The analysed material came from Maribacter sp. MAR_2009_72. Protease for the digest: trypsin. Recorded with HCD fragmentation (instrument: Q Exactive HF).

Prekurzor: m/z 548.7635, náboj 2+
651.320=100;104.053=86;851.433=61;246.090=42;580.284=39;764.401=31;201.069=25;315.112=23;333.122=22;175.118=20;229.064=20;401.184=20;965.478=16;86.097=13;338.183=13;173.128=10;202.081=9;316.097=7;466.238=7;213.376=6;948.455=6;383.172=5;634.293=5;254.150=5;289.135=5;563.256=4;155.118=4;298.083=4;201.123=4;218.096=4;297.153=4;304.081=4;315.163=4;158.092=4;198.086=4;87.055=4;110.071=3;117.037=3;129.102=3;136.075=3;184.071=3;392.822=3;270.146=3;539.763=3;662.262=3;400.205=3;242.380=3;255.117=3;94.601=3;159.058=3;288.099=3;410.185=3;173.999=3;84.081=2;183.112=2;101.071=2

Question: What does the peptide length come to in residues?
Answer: It has 9 residues.

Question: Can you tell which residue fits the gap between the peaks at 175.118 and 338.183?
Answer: Here the gap is 163.065, a match for tyrosine (Y) with its residue mass of 163.063.

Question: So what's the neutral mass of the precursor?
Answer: From (m/z − 1.00728) × 2 we get 1095.512 Da.

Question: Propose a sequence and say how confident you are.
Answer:
1. MNSLANQYR	0.99

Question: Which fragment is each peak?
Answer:
* 175.118 = y_1
* 338.183 = y_2
* 466.238 = y_3
* 580.284 = y_4
* 651.320 = y_5
* 764.401 = y_6
* 851.433 = y_7
* 965.478 = y_8
* 246.090 = b_2
* 333.122 = b_3
* 158.092 = y_1-NH3
* 563.256 = y_4-NH3
* 634.293 = y_5-NH3
* 948.455 = y_8-NH3
* 229.064 = b_2-NH3
* 315.112 = b_3-H2O
* 316.097 = b_3-NH3
* 218.096 = a_2
* 539.763 = prec-H2O²⁺
* 173.128 = internal SL-CO
* 183.112 = internal SL-H2O
* 184.071 = internal NS-H2O
* 201.123 = internal SL
* 202.081 = internal NS
* 297.153 = internal NSL-H2O
* 315.163 = internal NSL
* 86.097 = immonium L/I
* 87.055 = immonium N
* 101.071 = immonium Q
* 104.053 = immonium M
* 136.075 = immonium Y